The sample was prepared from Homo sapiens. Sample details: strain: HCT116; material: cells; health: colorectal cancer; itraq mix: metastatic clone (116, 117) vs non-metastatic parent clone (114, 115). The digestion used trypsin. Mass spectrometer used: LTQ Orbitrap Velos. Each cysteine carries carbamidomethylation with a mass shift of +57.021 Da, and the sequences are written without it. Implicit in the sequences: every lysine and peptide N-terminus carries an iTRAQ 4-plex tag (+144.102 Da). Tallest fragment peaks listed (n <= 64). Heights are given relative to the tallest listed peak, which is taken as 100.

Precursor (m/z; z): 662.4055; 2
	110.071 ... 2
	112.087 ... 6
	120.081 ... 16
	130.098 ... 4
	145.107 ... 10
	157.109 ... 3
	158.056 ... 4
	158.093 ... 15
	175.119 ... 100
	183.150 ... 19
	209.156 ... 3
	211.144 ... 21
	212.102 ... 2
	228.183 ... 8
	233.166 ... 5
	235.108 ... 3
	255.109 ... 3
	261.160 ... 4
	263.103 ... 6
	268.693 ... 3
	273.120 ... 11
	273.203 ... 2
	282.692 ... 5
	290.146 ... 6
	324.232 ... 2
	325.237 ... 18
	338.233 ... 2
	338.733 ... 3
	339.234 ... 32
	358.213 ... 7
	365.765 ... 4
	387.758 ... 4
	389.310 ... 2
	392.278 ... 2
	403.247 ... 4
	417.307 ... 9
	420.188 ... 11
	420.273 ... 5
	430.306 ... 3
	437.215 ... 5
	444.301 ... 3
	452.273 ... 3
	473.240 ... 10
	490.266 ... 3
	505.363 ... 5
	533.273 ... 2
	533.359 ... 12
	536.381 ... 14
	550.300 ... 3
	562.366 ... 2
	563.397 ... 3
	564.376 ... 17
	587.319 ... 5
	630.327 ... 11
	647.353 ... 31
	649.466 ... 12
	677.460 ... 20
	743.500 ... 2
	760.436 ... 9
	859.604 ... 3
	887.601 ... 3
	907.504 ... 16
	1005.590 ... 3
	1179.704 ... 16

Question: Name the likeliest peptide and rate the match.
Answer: KFLPLFDR (prob. 99%)

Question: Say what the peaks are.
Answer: immonium R-NH3 = 112.087, immonium F = 120.081, tag ion = 145.107, y1-H2O = 157.109, y1-NH3 = 158.093, y1 = 175.119, internal LP-CO = 183.150, internal LP = 211.144, internal FL-CO = 233.166, internal FD-CO = 235.108, internal FL = 261.160, internal FD = 263.103, y2-NH3 = 273.120, y2 = 290.146, internal LPL = 324.232, internal FLP = 358.213, b4 2+ = 387.758, a1 = 389.310, b1 = 417.307, y3-NH3 = 420.188, y3 = 437.215, b5 2+ = 444.301, internal PLFD = 473.240, y4-NH3 = 533.273, a2 = 536.381, y4 = 550.300, b2 = 564.376, y5-NH3 = 630.327, y5 = 647.353, a3 = 649.466, b3 = 677.460, y6 = 760.436, a5 = 859.604, b5 = 887.601, y7 = 907.504

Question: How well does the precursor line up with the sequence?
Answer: Calc. m/z 662.4050, error +0.8 ppm.

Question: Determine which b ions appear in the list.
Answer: b1, b2, b3, b4 and b5.

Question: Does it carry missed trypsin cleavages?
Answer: The sequence shows 1: after K1.

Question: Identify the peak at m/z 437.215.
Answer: m/z 437.215: y3, the last 3 residues (FDR), charge 1+.